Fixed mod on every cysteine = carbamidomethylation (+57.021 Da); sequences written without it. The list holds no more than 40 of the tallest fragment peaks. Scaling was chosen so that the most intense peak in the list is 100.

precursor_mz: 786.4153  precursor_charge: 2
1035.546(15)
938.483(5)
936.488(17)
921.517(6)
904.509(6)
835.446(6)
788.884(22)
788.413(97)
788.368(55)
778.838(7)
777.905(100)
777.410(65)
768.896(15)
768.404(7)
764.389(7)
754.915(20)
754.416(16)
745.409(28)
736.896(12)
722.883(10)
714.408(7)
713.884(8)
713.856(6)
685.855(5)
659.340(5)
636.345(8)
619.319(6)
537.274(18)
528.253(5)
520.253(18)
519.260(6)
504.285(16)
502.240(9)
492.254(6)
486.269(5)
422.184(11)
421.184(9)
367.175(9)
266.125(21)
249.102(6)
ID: QHTAVVTAIM[Oxidation]PLM[Oxidation]K
How sure: 0.99
Mods: oxidation on M10 and oxidation on M13; Molecular formula: C68H118N18O20S2; Calculated mass: 1570.8211 Da; Precursor error: -3.2 ppm; Share of listed intensity explained: 53%; Cleavages seen: 7 of 13; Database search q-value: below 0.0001; Protein: Ketol-acid reductoisomerase (NADP(+)) (ilvC, A0A444VYI4); Protein positions: 110-123; Observed mass: 1570.816 Da; Stretches of unproven order: Q1-H2, A4-V5, A8-I9, P11-K14
Peak identities:
1035.546(15) = y9
938.483(5) = unknown
936.488(17) = y8
921.517(6) = b9
904.509(6) = unknown
835.446(6) = y7
788.884(22) = unknown
788.413(97) = unknown
788.368(55) = unknown
778.838(7) = unknown
777.905(100) = p-NH3++
777.410(65) = p-H2O++
768.896(15) = unknown
768.404(7) = unknown
764.389(7) = unknown
754.915(20) = p-CH4SO++ isotope
754.416(16) = p-CH4SO++
745.409(28) = unknown
736.896(12) = unknown
722.883(10) = unknown
714.408(7) = unknown
713.884(8) = y13-NH3++
713.856(6) = unknown
685.855(5) = unknown
659.340(5) = unknown
636.345(8) = b6
619.319(6) = b6-NH3
537.274(18) = b5
528.253(5) = unknown
520.253(18) = b5-NH3
519.260(6) = b5-H2O
504.285(16) = y4
502.240(9) = unknown
492.254(6) = unknown
486.269(5) = unknown
422.184(11) = unknown
421.184(9) = b4-NH3
367.175(9) = b3
266.125(21) = b2
249.102(6) = b2-NH3

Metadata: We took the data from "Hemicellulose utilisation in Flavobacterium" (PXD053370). Species of origin: Flavobacterium sp. F52. Conditions of this sample: material: whole cells; medium: minimal A medium with glucose. Digestion was done with trypsin. Spectra were acquired on Orbitrap Fusion.